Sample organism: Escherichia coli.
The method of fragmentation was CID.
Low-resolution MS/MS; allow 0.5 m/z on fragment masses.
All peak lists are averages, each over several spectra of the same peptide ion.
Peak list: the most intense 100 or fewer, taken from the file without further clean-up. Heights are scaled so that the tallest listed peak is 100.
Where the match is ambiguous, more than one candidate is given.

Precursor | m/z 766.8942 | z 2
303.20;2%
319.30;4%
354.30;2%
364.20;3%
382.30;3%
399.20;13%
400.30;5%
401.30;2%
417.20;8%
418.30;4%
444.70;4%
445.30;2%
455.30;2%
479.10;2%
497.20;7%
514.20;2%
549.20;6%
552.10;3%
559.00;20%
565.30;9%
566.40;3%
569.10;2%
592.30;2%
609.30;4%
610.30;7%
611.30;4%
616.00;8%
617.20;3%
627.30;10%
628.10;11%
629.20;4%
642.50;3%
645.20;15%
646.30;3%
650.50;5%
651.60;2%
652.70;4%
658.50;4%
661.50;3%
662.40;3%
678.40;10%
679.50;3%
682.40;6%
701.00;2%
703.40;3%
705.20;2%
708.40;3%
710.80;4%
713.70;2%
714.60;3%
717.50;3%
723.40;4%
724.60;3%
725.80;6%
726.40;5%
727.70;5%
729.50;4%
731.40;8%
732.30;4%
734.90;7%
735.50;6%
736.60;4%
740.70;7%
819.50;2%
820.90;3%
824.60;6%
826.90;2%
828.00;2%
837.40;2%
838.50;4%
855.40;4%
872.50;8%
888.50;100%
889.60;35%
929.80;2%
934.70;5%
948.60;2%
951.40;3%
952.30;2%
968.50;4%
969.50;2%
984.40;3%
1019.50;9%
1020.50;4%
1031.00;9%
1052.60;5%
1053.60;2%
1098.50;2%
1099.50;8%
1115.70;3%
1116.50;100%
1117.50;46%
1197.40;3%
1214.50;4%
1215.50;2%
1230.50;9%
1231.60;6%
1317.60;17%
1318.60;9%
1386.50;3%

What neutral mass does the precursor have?
(m/z − 1.00728) × 2 = 1531.774 Da.

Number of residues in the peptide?
Length: 14 residues.

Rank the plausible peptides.
#1 SQSNPMPIIM[+15.9949]VTAK (secure, 99%)

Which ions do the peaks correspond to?
m/z 565.30: y5
m/z 678.40: y6 +I
m/z 888.50: y8 +PI
m/z 1019.50: y9 +M
m/z 1116.50: y10 +P
m/z 559.00: y10^2
m/z 1230.50: y11 +N
m/z 1317.60: y12 +S
m/z 303.20: b3 +SQS
m/z 417.20: b4 +N
m/z 514.20: b5 +P
m/z 645.20: b6 +M
m/z 855.40: b8 +PI
m/z 968.50: b9 +I
m/z 1214.50: b11 +M[+15.9949]V
m/z 1386.50: b13 +TA
m/z 1099.50: y10-17
m/z 399.20: b4-18
m/z 497.20: b5-17
m/z 627.30: b6-18
m/z 628.10: b6-17
m/z 837.40: b8-18
m/z 951.40: b9-17
m/z 566.40: y5+i
m/z 629.20: b6-17+i
m/z 646.30: b6+i
m/z 679.50: y6+i
m/z 889.60: y8+i
m/z 952.30: b9-17+i
m/z 969.50: b9+i
m/z 1020.50: y9+i
m/z 1117.50: y10+i
m/z 1215.50: b11+i
m/z 1231.60: y11+i
m/z 1318.60: y12+i

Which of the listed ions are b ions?
b3, b4, b5, b6, b8, b9, b11 and b13.

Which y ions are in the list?
y5, y6, y8, y9, y10, y11 and y12.

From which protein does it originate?
DNA-binding dual transcriptional regulator OmpR (ompR, P0AA16), residues 72 to 85.

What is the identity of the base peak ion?
m/z 1116.50 is labelled y10, which refers to the last 10 residues (PMPIIMVTAK), charge 1+.